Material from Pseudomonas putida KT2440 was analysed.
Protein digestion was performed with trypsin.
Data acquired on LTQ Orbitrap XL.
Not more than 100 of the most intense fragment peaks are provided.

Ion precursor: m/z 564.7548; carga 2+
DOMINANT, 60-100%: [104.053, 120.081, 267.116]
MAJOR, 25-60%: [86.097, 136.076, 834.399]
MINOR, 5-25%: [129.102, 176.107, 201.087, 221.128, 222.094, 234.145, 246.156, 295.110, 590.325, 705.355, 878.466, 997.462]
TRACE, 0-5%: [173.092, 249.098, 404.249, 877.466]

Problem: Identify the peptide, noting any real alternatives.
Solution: MYEDWGLSK - 99%

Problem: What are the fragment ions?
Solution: 86.097 immonium L/I | 104.053 immonium M | 129.102 y1-H2O | 136.076 immonium Y | 234.145 y2 | 267.116 a2 | 295.110 b2 | 404.249 y4 | 590.325 y5 | 705.355 y6 | 834.399 y7 | 997.462 y8

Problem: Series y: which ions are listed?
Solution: y2, y4, y5, y6, y7 and y8.